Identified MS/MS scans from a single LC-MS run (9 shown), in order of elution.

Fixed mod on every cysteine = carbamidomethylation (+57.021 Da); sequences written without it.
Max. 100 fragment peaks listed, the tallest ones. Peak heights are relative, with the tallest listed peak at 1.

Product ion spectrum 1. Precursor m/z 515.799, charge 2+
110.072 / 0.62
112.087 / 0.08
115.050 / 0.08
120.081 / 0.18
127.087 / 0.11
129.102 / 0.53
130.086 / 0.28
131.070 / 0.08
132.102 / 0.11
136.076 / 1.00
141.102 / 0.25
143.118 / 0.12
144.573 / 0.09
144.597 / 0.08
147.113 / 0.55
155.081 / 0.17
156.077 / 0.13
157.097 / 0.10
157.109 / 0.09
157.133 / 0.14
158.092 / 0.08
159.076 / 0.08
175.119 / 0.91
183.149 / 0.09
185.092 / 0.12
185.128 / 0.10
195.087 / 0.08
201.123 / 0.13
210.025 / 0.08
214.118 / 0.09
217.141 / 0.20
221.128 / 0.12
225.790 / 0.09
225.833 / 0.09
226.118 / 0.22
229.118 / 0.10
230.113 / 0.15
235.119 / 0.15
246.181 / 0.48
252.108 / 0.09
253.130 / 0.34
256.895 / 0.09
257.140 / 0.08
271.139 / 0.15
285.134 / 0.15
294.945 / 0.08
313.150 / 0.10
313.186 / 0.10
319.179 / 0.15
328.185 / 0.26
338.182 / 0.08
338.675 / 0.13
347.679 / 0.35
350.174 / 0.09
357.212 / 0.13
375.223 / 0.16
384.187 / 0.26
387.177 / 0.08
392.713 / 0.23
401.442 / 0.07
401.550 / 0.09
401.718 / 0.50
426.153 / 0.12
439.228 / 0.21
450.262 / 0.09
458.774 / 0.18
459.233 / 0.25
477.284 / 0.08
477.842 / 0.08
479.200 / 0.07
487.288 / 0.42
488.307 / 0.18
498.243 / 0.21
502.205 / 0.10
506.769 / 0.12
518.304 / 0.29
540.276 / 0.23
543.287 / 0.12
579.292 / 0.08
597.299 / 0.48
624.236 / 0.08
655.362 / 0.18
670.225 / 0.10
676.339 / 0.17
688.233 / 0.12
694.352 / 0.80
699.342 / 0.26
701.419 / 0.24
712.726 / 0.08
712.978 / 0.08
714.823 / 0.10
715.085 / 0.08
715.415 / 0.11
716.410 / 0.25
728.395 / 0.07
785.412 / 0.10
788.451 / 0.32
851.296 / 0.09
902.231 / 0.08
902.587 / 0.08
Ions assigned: y1 +K at 147.11, y2 +V at 246.18, y3 +E at 375.22, y4 +L at 488.31, y6 +NV at 701.42, y7 +S at 788.45, b4 at 543.29, b6 +LE at 785.41, y1-H2O at 129.10, y1-NH3 at 130.09, y3-H2O at 357.21, b2-NH3 at 313.15
Proposed peptide: K[GG]SNVLEVK [90%]

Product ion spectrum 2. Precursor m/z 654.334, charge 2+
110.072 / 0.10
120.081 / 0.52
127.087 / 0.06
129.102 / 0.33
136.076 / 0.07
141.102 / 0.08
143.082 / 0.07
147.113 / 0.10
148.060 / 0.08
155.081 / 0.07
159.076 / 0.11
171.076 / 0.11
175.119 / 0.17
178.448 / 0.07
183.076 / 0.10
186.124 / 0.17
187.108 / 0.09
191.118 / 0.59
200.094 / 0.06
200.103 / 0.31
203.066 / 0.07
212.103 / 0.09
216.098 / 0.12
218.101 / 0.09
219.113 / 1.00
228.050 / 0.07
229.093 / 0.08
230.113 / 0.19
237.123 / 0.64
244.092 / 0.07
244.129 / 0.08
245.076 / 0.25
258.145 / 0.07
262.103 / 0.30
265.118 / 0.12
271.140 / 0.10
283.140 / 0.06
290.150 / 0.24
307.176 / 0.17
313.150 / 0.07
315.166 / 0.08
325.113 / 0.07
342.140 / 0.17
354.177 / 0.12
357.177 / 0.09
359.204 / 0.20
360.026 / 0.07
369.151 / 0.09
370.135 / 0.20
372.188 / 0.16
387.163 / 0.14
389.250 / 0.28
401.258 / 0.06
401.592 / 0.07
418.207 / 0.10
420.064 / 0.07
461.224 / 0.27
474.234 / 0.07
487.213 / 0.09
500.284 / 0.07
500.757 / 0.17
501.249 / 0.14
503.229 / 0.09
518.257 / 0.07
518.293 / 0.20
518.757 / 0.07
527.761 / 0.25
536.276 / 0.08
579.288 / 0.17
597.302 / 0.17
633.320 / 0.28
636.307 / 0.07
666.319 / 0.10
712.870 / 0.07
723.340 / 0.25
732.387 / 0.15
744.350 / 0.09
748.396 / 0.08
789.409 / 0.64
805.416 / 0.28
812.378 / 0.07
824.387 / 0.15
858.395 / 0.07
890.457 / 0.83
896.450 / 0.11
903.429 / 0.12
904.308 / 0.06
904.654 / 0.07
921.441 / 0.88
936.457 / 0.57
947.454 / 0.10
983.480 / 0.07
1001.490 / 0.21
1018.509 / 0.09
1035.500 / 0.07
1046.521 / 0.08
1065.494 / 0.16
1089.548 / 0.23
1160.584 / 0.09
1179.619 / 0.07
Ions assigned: y1 +K at 147.11, y2 +K[GG] at 389.25, y3 +E at 518.29, y4 +D at 633.32, y5 +V at 732.39, y6 +G at 789.41, y7 +T at 890.46, y8 +Q at 1018.51, y9 +A at 1089.55, y10 +A at 1160.58, b2 +FA at 219.11, b3 +A at 290.15, b4 +Q at 418.21, y1-H2O at 129.10, y3-H2O at 500.28, y8-NH3 at 1001.49, y8-H2O²⁺ at 500.76, y9-H2O²⁺ at 536.28, b5-H2O at 501.25, a2 at 191.12, internal TGV at 258.15, internal AAQ at 271.14, internal AAQT at 372.19, internal DEK[GG] at 487.21, imm F at 120.08
Proposed peptide: FAAQTGVDEK[GG]K [98%]

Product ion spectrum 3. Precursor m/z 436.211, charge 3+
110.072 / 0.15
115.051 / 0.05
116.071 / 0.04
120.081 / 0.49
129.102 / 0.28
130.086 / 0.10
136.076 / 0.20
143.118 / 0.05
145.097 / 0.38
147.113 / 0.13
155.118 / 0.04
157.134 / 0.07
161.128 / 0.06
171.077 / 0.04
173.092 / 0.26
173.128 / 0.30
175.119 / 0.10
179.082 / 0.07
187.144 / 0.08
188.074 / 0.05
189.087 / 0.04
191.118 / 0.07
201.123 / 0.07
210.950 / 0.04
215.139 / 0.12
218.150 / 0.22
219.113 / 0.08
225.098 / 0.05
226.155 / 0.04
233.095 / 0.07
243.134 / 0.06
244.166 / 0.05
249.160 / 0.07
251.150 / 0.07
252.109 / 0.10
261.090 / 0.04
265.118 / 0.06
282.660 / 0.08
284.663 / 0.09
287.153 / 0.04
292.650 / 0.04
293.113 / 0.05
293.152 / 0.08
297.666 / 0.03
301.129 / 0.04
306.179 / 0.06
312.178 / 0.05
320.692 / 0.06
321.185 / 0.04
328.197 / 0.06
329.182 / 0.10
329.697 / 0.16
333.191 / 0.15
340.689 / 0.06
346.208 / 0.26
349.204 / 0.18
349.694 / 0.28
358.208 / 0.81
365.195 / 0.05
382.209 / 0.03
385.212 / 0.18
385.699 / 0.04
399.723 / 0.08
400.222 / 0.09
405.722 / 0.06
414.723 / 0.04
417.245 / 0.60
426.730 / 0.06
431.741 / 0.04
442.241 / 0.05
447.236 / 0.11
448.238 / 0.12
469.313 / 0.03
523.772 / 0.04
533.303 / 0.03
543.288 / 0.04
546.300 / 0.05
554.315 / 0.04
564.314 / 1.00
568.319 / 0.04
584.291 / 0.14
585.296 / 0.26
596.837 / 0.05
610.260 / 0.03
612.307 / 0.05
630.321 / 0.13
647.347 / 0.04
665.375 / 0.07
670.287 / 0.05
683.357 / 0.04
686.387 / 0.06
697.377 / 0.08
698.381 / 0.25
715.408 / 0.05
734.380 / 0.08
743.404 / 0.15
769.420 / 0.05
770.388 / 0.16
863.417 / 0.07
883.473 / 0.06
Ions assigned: y1 +R at 175.12, y2 +H at 312.18, y3 +K[GG] at 554.32, y4 +E at 683.36, y5 +S at 770.39, y5²⁺ at 385.70, y6 +L at 883.47, y6²⁺ at 442.24, y7²⁺ +Y at 523.77, b2 +ME at 261.09, a2 at 233.10, imm H at 110.07, imm Y at 136.08
Proposed peptide: MEYLSEK[GG]HR [90%]

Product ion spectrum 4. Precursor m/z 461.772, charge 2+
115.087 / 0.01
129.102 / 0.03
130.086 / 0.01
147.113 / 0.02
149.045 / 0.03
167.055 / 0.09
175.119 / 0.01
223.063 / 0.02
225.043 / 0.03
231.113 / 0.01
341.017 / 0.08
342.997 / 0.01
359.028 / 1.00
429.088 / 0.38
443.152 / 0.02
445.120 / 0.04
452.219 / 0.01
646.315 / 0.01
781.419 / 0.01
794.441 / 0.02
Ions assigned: y1 +K at 147.11, y7 at 794.44, y1-H2O at 129.10, y1-NH3 at 130.09
Proposed peptide: KSNSFLVK [90%]

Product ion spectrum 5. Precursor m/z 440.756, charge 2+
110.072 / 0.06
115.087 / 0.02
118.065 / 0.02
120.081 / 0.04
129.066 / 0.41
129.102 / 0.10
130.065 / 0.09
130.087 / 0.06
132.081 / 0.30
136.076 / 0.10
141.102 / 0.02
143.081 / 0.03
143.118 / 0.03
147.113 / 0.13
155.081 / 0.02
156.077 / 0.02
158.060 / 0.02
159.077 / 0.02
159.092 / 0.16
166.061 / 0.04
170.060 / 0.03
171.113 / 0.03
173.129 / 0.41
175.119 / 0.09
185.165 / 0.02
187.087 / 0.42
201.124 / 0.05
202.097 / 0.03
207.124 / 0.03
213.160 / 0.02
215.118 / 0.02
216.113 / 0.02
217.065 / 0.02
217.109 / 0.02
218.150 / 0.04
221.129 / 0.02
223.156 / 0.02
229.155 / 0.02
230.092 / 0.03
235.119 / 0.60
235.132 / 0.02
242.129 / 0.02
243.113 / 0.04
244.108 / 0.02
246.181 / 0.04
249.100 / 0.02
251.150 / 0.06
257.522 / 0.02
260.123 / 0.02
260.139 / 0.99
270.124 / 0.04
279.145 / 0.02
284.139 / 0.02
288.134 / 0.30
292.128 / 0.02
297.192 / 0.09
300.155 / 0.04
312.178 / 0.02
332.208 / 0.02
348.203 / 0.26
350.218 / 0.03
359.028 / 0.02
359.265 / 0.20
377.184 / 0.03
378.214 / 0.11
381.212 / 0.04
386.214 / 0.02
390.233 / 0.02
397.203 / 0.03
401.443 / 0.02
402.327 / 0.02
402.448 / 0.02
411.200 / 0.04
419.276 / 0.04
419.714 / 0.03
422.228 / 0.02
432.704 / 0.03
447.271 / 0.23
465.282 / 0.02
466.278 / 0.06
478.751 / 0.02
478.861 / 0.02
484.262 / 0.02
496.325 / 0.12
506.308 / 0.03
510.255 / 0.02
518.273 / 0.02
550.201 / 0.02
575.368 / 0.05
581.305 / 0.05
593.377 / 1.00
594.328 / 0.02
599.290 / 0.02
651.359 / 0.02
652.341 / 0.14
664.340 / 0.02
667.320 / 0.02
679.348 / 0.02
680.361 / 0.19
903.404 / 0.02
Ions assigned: y1 +K at 147.11, y2 +V at 246.18, y3 +L at 359.27, y4 +H at 496.33, y5 +P at 593.38, y5²⁺ at 297.19, y6²⁺ +W at 390.23, b2 +TW at 288.13, y1-H2O at 129.10, y1-NH3 at 130.09, y2-NH3 at 229.16, b2-H2O at 270.12, a2 at 260.14, internal PHL at 348.20, internal HLV at 350.22, internal PHLV at 447.27, imm H at 110.07, imm W at 159.09
Proposed peptide: TWPHLVK [99%]

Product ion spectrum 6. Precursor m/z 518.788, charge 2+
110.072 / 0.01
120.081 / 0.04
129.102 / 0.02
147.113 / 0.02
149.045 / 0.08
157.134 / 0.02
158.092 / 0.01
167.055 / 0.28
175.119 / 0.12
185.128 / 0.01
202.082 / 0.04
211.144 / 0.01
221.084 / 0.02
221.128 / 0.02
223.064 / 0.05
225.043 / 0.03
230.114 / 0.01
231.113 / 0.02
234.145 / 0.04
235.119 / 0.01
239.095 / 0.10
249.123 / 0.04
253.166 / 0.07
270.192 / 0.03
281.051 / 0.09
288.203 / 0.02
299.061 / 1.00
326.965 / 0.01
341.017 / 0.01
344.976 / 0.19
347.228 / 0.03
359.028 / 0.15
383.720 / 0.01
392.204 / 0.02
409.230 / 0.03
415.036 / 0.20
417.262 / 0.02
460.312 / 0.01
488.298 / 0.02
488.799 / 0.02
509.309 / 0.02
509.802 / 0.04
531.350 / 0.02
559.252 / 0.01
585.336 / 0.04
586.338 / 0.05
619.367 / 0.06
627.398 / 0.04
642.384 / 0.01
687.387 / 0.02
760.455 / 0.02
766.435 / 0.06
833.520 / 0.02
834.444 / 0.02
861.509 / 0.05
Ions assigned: y1 +K at 147.11, y2 +S at 234.15, y3 +I at 347.23, y4 +I at 460.31, y5 +A at 531.35, y7 +TQ at 760.46, y1-H2O at 129.10, y6-NH3 at 642.38, b5-H2O at 559.25, a2 at 249.12, imm F at 120.08
Proposed peptide: EFTQAIISK [90%]
Looks chimeric with: LRFPLPHR (2+), giving y1 at 175.12, b2 at 270.19, y3 at 409.23, b3 at 417.26, y5 at 619.37, b5 at 627.40, y6 at 766.44, b7 at 861.51

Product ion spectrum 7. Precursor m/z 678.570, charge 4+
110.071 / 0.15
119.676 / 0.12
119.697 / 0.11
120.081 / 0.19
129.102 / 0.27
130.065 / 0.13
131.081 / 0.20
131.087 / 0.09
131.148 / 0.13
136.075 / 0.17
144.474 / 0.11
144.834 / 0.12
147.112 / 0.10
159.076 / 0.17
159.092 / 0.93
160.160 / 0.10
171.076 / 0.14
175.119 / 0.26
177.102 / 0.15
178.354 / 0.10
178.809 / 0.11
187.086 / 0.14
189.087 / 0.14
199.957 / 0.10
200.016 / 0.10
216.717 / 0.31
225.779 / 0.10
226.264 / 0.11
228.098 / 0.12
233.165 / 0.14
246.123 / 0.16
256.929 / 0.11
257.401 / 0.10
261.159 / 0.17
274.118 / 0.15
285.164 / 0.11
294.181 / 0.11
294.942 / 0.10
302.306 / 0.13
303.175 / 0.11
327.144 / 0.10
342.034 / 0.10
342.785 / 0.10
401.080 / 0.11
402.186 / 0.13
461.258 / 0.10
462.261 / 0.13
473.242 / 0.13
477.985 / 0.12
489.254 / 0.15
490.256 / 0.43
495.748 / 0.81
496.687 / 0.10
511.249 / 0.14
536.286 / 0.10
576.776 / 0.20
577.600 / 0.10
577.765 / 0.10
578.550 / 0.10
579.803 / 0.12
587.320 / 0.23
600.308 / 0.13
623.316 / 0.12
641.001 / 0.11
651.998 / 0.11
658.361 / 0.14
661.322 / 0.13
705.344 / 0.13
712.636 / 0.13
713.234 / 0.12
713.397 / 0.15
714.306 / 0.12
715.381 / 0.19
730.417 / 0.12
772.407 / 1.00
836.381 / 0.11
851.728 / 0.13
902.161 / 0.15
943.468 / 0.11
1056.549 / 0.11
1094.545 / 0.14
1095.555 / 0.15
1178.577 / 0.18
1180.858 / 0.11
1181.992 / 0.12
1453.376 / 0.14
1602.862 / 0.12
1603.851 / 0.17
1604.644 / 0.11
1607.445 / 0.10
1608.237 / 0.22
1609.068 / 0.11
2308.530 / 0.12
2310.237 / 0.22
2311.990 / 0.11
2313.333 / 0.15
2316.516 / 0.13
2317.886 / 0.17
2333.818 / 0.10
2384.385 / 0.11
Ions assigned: y1 +R at 175.12, y2 +Q at 303.18, y5 +GNI at 587.32, y6 +A at 658.36, y7 +G at 715.38, y8 +G at 772.41, y10²⁺ +GK[GG] at 536.29, y11²⁺ +S at 579.80, y12²⁺ +S at 623.32, y22³⁺ at 851.73, b2 +AS at 159.08, y2-H2O at 285.16, b3-H2O at 327.14, a2 at 131.08, imm H at 110.07, imm W at 159.09
Proposed peptide: ASWEESHPNEIWSSGK[GG]GGAGNIQR [90%]

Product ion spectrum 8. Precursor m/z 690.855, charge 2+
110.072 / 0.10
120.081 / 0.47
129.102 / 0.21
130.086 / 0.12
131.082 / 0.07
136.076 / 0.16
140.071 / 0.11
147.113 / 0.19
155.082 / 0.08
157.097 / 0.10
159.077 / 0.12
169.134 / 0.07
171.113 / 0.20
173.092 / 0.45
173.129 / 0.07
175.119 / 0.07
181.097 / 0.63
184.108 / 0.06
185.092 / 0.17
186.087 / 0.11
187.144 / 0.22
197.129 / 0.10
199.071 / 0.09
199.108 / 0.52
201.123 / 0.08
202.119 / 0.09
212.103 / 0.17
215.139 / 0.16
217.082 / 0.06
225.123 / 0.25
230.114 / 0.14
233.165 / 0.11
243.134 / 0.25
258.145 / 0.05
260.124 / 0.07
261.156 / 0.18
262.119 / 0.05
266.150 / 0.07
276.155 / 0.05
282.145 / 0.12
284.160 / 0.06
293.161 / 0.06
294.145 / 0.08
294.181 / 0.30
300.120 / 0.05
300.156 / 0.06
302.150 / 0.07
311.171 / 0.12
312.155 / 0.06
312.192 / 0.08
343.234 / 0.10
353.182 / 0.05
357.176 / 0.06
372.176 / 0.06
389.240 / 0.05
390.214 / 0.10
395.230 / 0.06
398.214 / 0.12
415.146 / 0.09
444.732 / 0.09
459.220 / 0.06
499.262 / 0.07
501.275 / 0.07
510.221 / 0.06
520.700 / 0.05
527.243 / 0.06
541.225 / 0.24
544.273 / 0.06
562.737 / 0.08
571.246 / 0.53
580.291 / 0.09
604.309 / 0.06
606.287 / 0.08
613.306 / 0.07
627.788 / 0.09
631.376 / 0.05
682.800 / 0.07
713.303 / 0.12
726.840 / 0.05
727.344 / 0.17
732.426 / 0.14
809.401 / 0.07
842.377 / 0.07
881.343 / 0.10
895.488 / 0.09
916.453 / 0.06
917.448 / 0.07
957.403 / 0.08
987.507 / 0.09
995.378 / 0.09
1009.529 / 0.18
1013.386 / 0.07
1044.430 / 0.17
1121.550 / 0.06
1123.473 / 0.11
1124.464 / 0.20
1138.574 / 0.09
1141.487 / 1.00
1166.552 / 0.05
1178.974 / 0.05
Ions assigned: y1 +K at 147.11, y2 +E at 276.16, y3 +L at 389.24, y4 +K[GG] at 631.38, y5 +T at 732.43, y6 +Y at 895.49, y7 +N at 1009.53, y8 +E at 1138.57, b2 +[Acetyl]-SL at 243.13, b3 +E at 372.18, y1-H2O at 129.10, y1-NH3 at 130.09, y2-H2O at 258.15, y8-NH3 at 1121.55, b2-H2O at 225.12, b8-H2O²⁺ at 544.27, a2 at 215.14, imm Y at 136.08
Proposed peptide: [Acetyl]-SLENYTK[GG]LEK [99%]

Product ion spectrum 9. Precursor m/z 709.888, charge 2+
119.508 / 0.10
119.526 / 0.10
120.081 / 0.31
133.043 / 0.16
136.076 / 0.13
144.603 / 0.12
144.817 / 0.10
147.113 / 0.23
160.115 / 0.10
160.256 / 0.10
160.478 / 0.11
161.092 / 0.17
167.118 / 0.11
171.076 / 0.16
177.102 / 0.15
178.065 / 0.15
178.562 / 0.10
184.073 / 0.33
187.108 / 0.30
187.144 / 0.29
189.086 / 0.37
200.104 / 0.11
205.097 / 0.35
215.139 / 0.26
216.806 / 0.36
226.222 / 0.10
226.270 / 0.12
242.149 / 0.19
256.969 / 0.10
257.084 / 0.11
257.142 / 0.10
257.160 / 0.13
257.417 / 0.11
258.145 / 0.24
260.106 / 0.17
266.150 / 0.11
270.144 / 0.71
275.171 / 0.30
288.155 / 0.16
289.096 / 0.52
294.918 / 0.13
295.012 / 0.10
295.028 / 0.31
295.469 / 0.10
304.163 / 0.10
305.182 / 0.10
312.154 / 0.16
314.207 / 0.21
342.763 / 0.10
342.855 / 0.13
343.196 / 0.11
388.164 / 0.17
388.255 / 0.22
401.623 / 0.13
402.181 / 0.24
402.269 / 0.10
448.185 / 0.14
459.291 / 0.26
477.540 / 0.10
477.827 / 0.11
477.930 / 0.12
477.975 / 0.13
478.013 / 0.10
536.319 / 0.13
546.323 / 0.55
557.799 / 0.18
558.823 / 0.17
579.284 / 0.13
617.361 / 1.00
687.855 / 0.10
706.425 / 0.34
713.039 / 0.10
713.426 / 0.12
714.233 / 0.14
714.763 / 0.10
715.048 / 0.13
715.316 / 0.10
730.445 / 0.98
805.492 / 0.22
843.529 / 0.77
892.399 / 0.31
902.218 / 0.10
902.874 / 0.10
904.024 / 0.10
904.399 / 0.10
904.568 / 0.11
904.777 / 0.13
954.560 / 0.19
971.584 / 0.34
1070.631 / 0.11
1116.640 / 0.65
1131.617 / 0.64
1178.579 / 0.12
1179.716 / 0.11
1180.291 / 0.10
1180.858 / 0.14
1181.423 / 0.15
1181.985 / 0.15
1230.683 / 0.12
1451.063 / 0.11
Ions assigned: y1 +K at 147.11, y2 +Q at 275.17, y3 +L at 388.26, y4 +A at 459.29, y5 +S at 546.32, y6 +A at 617.36, y7 +L at 730.45, y8 +L at 843.53, y9 +Q at 971.58, y10 +C at 1131.62, y11 +V at 1230.68, b2 +TS at 189.09, b3 +V at 288.16, b4 +C at 448.19, y2-H2O at 257.16, y2-NH3 at 258.15, y9-NH3 at 954.56, y10-NH3²⁺ at 557.80, b2-H2O at 171.08, b3-H2O at 270.14, a2 at 161.09, internal LASA at 343.20, internal VCQ at 388.16, internal CQL at 402.18, imm C(cam) at 133.04
Proposed peptide: TSVCQLLASALQK [99%]

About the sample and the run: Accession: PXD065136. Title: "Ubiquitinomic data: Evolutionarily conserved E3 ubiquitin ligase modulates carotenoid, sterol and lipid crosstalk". Organism(s): Phaffia rhodozyma. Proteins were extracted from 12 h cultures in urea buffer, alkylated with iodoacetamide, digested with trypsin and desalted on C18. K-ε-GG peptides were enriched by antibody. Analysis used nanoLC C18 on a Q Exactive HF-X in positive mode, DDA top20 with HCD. Recorded for this sample: strain: CBS 6938; genotype: wild type; material: cells; time: 12 h culture; extract: K-ε-GG ubiquitin remnant peptide enrichment. Peptides were generated by digestion with trypsin. The measurements used Q Exactive HF-X as the mass spectrometer and HCD for fragmentation.